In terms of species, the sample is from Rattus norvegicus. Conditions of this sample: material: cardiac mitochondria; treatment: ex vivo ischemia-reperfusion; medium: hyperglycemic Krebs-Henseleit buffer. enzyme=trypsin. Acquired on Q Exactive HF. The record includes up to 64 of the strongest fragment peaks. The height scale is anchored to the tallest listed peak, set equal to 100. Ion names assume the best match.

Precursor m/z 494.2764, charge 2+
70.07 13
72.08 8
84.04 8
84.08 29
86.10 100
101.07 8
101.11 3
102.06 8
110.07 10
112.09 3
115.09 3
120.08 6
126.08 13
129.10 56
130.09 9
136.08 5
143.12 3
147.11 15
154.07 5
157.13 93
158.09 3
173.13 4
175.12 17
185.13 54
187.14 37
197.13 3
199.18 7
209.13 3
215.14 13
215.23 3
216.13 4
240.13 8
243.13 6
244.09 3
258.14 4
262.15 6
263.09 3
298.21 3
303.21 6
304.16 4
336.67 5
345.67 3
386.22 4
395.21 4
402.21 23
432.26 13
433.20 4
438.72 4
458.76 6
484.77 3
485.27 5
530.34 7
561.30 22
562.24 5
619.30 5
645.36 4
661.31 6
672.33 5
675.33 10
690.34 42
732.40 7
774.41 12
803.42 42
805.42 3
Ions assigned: 84.04 imm(E-H2O) | 84.08 imm(K-NH3) | 86.10 imm(L/I) | 101.11 imm(K) | 102.06 imm(E) | 112.09 imm(R-NH3) | 129.10 y1-H2O | 130.09 y1-NH3 | 147.11 y1 | 157.13 a2 | 185.13 b2 | 215.14 internal-LE-CO | 243.13 internal-LE | 298.21 b3 | 303.21 y2 | 336.67 y5-H2O++ | 345.67 y5++ | 402.21 y6++ | 432.26 y3 | 458.76 y7++ | 485.27 prec-H2O++ | 561.30 y4 | 672.33 y5-H2O | 690.34 y5 | 803.42 y6
Top candidate: ALLEEERK (very high)
Formula: C42H74N12O15
Precursor error: -1.4 ppm
Bond coverage: 7 of 7
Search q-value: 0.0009
From protein: Sarcolemmal membrane-associated protein (Slmap, P0C219)
Position in protein: 552-559
Protein's organism: Rattus norvegicus
Order taken from the database: none